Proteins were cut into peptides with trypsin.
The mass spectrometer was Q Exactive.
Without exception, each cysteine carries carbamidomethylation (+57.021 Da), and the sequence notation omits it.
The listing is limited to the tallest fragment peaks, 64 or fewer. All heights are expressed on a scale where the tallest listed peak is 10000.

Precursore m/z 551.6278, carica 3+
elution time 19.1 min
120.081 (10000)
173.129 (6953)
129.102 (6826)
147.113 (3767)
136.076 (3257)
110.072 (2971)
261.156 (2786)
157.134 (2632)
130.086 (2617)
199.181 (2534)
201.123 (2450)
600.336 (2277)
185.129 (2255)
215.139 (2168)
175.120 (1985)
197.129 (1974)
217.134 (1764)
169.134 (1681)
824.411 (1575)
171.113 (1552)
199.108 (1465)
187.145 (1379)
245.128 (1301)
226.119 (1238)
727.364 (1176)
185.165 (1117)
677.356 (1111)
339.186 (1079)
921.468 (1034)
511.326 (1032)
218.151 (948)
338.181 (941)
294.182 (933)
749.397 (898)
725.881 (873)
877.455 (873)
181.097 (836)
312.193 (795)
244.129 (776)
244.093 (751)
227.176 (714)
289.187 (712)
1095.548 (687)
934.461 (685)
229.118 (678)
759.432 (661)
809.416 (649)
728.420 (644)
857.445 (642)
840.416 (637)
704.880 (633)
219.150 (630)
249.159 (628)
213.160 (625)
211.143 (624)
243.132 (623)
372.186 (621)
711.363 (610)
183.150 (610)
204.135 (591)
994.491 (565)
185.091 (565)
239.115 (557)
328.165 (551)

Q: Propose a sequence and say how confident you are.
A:
  FPTLVTHQEPLENK (confidence 0.99)

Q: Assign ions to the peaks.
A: 120.081 (F immonium); 129.102 (y1-H2O+); 147.113 (y1+); 110.072 (H immonium); 261.156 (y2+); 130.086 (y1-NH3+); 600.336 (y5+); 217.134 (a2+); 245.128 (b2+); 338.181 (internal-VTH); 294.182 (internal-PTL-H2O); 312.193 (internal-PTL); 244.129 (y2-NH3+); 1095.548 (y9+); 857.445 (y7+); 840.416 (y7-NH3+); 704.880 (y12++); 372.186 (y3-H2O+); 711.363 (y6-H2O+); 994.491 (y8+); 328.165 (b3-H2O+)

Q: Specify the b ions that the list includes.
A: b2.